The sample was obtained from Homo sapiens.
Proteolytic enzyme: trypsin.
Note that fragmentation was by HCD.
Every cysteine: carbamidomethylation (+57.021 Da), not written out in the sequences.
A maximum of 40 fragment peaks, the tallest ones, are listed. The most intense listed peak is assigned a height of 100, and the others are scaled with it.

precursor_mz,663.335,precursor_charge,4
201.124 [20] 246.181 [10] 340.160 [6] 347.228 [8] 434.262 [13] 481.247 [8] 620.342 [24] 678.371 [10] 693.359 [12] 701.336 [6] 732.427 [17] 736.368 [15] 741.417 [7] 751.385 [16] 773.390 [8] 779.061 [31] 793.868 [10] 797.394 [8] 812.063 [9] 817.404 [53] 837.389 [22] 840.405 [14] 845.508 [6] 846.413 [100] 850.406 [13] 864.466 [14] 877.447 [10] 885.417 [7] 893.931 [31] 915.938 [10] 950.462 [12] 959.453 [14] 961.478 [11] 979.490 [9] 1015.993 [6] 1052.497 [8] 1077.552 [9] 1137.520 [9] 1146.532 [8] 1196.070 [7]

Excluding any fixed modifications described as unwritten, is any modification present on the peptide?
Negative.

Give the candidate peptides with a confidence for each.
LSDQELRQSAARNMADLMWSTVK, 0.99

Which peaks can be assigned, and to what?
[(846.413, "y22^3"), (817.404, "y21^3"), (779.061, "y20^3"), (893.931, "b16^2"), (620.342, "y5"), (201.124, "b2"), (751.385, "y6"), (736.368, "y19^3"), (864.466, "y7"), (434.262, "y4"), (693.359, "y18^3"), (961.478, "y8-H2O"), (246.181, "y2"), (979.490, "y8"), (347.228, "y3"), (797.394, "y14^2"), (481.247, "y8-H2O^2"), (885.417, "b16-NH3^2"), (1015.993, "b18^2")]